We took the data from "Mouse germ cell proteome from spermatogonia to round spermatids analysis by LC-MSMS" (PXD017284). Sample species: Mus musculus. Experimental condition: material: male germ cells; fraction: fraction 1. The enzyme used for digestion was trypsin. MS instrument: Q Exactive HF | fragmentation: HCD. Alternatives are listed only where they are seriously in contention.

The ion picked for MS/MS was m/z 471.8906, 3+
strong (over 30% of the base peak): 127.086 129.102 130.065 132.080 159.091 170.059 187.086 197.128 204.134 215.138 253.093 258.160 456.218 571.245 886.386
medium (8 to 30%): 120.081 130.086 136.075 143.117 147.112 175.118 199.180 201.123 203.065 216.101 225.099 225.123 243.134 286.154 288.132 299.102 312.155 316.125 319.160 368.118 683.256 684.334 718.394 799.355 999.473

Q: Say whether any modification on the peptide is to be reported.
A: No reportable modification.

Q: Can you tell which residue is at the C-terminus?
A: It is lysine (K).

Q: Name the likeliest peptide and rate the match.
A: VWELSDIDHDGK, high, 98%

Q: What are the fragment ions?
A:
| m/z | ion |
|---|---|
| 129.102 | y1-H2O |
| 130.086 | y1-NH3 |
| 147.112 | y1 |
| 159.091 | imm. W |
| 204.134 | y2 |
| 258.160 | a2 |
| 286.154 | b2 |
| 319.160 | y3 |
| 368.118 | internal DHD |
| 456.218 | y4 |
| 571.245 | y5 |
| 684.334 | y6 |
| 799.355 | y7 |
| 886.386 | y8 |
| 999.473 | y9 |

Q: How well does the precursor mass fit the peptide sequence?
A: Computed m/z 471.8930, giving -5.1 ppm error.

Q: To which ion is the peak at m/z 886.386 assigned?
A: The signal at m/z 886.386 corresponds to y8, namely the last 8 residues (SDIDHDGK), charge 1+.